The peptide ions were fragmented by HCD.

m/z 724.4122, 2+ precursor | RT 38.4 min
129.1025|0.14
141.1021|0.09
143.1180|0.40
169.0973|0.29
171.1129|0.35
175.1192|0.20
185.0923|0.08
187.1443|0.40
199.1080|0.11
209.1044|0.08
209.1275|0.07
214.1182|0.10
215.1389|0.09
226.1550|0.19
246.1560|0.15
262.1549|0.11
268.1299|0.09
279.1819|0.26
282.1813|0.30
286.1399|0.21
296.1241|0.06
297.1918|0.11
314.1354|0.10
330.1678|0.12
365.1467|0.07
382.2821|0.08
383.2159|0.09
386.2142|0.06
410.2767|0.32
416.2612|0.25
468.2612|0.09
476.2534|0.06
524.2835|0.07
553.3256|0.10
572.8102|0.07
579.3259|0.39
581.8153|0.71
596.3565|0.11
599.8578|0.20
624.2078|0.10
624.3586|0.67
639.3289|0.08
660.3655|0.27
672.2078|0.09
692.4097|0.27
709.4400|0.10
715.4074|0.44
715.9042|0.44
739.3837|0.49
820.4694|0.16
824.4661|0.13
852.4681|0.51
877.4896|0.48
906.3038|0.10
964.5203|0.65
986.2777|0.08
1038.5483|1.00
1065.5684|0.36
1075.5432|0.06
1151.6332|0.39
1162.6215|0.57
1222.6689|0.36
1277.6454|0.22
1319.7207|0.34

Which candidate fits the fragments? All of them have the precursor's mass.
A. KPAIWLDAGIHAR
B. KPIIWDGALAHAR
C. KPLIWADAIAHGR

The peptide is KPAIWLDAGIHAR (A). Tally of matched b and y ions: 18 for A, 7 for B and 10 for C.

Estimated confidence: near certain
Fragment matches: y9 1038.5483, y6 624.3586, y8 852.4681, y7 739.3837, b8-H2O 877.4896, precursor-NH3^2 715.9042, precursor-H2O^2 715.4074, internal-GI-CO 143.1180, y10 1151.6332, b5-NH3 579.3259, y11 1222.6689, internal-GI 171.1129, y12 1319.7207, b4 410.2767, internal-PAI 282.1813, internal-PA 169.0973, b6-NH3 692.4097, y12^2 660.3655, b3-H2O 279.1819, y1 175.1192, b2 226.1550, y2 246.1560, b7 824.4661, b5 596.3565, b3 297.1918, y5 553.3256, b6 709.4400, internal-PAIW 468.2612, internal-PA-CO 141.1021, y3 383.2159, a4 382.2821, internal-HA 209.1044, b2-NH3 209.1275